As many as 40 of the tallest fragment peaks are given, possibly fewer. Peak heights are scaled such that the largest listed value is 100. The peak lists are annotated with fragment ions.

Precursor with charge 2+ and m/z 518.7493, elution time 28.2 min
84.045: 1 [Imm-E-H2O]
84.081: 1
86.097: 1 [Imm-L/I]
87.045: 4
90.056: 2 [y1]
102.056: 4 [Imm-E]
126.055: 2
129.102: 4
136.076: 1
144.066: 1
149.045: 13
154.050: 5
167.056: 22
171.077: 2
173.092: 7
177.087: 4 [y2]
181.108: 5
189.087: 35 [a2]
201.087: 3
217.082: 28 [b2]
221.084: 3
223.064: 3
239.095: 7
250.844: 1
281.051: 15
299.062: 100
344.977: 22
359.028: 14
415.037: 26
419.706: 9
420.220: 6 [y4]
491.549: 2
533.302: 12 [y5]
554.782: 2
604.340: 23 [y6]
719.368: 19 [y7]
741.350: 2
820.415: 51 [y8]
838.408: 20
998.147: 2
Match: SETDALRSSA
Match confidence: confident
Mods: none; Chemical formula: C40H69N13O19; Backbone bonds with an ion: 7 of 9; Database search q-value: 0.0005; Source protein: Eukaryotic translation initiation factor 4 gamma 3 (EIF4G3, O43432)

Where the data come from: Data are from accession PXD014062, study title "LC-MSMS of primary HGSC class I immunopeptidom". This sample is of Homo sapiens origin. Sample conditions: material: ovarian tumor tissue; clinical group: high-grade serous ovarian carcinoma; extract: MHC class I immunoprecipitated peptides (W6/32). Data were acquired on peptides that had not been treated with a protease. Data were collected on Q Exactive HF.